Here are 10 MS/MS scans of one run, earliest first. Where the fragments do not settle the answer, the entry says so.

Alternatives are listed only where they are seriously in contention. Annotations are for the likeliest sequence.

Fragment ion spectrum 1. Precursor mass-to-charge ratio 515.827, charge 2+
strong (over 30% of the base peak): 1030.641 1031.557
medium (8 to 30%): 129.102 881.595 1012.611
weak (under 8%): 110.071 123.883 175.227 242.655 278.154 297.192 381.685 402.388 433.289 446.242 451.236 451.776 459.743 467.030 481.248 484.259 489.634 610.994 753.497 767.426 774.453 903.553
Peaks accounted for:
278.154,y2
446.242,y4
774.453,y7
451.776,y8^2
753.497,b7
881.595,b8
1030.641,p
Sequence: KKIKSPAKM, probable, 90%
Theoretical neutral mass: 1029.6369 Da
From protein: Regulator of G-protein signaling 5 (RGS5, O15539)
Order taken from the database: I3-S5, P6-A7

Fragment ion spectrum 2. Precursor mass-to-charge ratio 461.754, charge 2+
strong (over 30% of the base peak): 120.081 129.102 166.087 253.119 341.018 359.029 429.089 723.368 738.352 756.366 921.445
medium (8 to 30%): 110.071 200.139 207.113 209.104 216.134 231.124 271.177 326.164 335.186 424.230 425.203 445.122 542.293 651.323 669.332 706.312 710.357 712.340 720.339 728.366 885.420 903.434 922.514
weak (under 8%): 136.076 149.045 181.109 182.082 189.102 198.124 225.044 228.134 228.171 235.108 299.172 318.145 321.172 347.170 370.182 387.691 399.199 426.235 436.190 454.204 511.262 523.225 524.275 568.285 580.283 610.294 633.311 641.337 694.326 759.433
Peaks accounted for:
182.082,y1
425.203,y3
524.275,y4
723.368,y7
426.235,y8^2
200.139,b2
271.177,b3
136.076,Imm-Y
Sequence: AKAGAVKDY, favoured, 75%
Probable co-eluting peptide: SKHASGTSF/2 at m/z 461.23, with y1 166.087, b2 216.134, y2 253.119, b4 424.230, b5 511.262, b6 568.285, b7 669.332, y7 706.312, b8 756.366

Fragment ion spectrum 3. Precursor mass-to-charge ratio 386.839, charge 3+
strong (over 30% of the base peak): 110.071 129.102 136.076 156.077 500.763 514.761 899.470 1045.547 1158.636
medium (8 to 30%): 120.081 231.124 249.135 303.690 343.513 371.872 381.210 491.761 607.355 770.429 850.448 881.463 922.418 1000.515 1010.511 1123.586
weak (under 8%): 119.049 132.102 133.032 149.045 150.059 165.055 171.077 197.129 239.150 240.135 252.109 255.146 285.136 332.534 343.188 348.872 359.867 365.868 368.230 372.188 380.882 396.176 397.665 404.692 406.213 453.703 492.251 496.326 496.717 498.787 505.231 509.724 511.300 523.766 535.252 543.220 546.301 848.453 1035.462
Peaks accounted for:
150.059,y1
404.692,b6^2
922.418,b7
505.231,b8^2
249.135,b2-NH3
396.176,b6-NH3^2
496.717,b8-NH3^2
110.071,Imm-H
120.081,Imm-F
Sequence: KHFEEHNSM, probable, 90%
Theoretical neutral mass: 1157.4924 Da
From protein: Nucleolar and spindle-associated protein 1 (NUSAP1, Q9BXS6)
Order taken from the database: K1-H6

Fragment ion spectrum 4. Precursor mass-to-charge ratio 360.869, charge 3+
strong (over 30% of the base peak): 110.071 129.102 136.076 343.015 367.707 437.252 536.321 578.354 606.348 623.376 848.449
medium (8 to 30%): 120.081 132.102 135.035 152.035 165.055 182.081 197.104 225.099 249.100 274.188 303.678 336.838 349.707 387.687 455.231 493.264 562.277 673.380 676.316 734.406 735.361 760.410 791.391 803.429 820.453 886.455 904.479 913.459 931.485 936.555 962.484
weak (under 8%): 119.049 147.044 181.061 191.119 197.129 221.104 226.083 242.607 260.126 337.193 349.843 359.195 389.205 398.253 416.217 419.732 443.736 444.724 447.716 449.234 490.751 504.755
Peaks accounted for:
132.102,y1
398.253,b3
606.348,b5
303.678,b5^2
734.406,b6
367.707,b6^2
848.449,b7
191.119,b3-NH3^2
359.195,b6-NH3^2
416.217,b7-NH3^2
931.485,b8-H2O
578.354,a5
820.453,a7
493.264,internal QRAH
110.071,Imm-H
Sequence: IQRAHQNTL, secure, 99%
Theoretical neutral mass: 1079.5836 Da
From protein: Glutathione S-transferase 3, mitochondrial (MGST3, O14880)
Order taken from the database: I1-R3, A4-H5
Probable co-eluting peptide: GQHSHVVRY/3 at m/z 361.52, with y1 182.081, y3 437.252, y4 536.321, y5 673.380, y6 760.410

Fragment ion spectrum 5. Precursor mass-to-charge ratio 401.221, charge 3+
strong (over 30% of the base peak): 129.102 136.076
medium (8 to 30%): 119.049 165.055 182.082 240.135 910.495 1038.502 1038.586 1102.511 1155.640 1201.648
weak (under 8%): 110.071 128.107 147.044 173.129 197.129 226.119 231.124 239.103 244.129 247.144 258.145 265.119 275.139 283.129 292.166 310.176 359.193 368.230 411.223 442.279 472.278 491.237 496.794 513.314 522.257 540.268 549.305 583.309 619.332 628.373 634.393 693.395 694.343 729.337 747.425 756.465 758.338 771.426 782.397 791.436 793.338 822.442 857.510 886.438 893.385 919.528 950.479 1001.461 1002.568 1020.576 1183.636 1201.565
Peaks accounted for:
182.082,y1
283.129,y2
411.223,y3
540.268,y4
782.397,y6
910.495,y7
1038.586,y8
292.166,b2
549.305,b4
791.436,b6
919.528,b7
1020.576,b8
265.119,y2-H2O
522.257,y4-H2O
275.139,b2-NH3
1002.568,b8-H2O
1201.648,p
240.135,internal KE-H2O
258.145,internal KE
359.193,internal EKT
472.278,internal LEKT
136.076,Imm-Y
Sequence: YKKELEKTY, secure, 99%
Theoretical neutral mass: 1200.6390 Da
From protein: Prelamin-A/C (LMNA, P02545)
Order taken from the database: none

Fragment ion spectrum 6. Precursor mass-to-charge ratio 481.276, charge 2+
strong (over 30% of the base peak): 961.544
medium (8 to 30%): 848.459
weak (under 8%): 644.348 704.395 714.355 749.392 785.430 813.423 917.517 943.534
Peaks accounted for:
704.395,y6
644.348,b5
714.355,b6-NH3
813.423,b7-NH3
961.544,p
Sequence: TRTERSVL, probable, 90%
Theoretical neutral mass: 960.5352 Da
From protein: Ribosomal protein S6 kinase alpha-4 (RPS6KA4, O75676)
Order taken from the database: T1-R2, T3-R5, S6-L8

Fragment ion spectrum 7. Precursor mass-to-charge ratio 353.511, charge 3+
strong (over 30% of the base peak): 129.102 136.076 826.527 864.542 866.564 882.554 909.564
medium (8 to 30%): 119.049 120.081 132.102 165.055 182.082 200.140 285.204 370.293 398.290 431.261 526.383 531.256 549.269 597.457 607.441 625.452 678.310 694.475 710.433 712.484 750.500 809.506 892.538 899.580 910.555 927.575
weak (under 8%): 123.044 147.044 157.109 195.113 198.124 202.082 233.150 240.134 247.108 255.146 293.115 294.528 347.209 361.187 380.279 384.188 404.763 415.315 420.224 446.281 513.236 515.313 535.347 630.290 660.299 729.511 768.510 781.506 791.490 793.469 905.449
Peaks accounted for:
182.082,y1
200.140,b2
347.209,b3
293.115,y2-H2O
120.081,Imm-F
136.076,Imm-Y
Sequence: AKFGSKEEY, probable, 85%
Theoretical neutral mass: 1057.5080 Da
From protein: Disabled homolog 2-interacting protein (DAB2IP, Q5VWQ8)
Order taken from the database: A1-K2, G4-E8

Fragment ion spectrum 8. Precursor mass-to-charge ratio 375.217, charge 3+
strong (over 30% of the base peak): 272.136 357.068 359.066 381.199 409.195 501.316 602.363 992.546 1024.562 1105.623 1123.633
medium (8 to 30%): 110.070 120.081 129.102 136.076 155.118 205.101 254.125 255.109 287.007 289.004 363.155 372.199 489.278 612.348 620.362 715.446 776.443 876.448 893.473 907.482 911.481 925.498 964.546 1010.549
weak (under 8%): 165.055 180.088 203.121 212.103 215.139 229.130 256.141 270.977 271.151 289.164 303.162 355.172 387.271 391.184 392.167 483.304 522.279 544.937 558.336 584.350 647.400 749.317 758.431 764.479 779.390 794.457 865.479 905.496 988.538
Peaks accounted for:
387.271,y3
501.316,y4
602.363,y5
715.446,y6
272.136,b2
409.195,b3
205.101,b3^2
522.279,b4
893.473,b7
992.546,b8
483.304,y4-H2O
584.350,y5-H2O
254.125,b2-H2O
255.109,b2-NH3
391.184,b3-H2O
392.167,b3-NH3
303.162,b5-H2O^2
876.448,b7-NH3
381.199,a3
865.479,a7
964.546,a8
1123.633,p
215.139,internal LT
271.151,internal NR
372.199,internal TNR
110.070,Imm-H
Sequence: DRHLTNRVL, secure, 99%
Theoretical neutral mass: 1122.6258 Da
Order taken from the database: D1-R2

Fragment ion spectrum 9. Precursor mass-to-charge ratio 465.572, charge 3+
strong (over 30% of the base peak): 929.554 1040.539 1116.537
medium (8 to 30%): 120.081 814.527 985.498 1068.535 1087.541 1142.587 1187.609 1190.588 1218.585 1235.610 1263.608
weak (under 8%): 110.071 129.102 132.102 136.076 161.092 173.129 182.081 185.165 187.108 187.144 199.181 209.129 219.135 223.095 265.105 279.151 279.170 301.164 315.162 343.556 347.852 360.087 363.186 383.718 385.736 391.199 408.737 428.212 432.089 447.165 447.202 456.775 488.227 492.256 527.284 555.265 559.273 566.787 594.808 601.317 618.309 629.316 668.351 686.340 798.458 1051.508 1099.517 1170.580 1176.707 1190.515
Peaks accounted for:
132.102,y1
279.170,y2
492.256,b4
629.316,b5
315.162,b5^2
686.340,b6
985.498,b9
1116.537,b10
1263.608,b11
1099.517,b10-NH3
601.317,a5
1235.610,a11
110.071,Imm-H
120.081,Imm-F
Sequence: TRFSHGKGNMFL, secure, 99%
Theoretical neutral mass: 1393.6925 Da
From protein: GPALPP motifs-containing protein 1 (GPALPP1, Q8IXQ4)
Order taken from the database: T1-S4, K7-N9

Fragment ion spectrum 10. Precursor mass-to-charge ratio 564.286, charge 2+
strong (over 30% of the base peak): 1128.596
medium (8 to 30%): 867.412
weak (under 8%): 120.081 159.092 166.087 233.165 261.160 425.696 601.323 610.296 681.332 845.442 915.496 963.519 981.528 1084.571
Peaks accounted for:
610.296,y6
681.332,y7
867.412,y8
261.160,b2
425.696,y8-NH3^2
233.165,a2
120.081,Imm-F
159.092,Imm-W
Sequence: FLWAGGRASY, probable, 90%
Theoretical neutral mass: 1126.5560 Da
From protein: Heterogeneous nuclear ribonucleoprotein U (HNRNPU, Q00839)
Order taken from the database: F1-L2, G5-Y10

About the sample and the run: The sample comes from Homo sapiens. The sample: material: primary tumor tissue (colon); clinical group: colorectal adenocarcinoma; extract: HLA class I peptides (W6/32 immunoprecipitation). Was there a digestion step? No, the peptides were measured without protease treatment. Mass spectrometer: Orbitrap Ascend.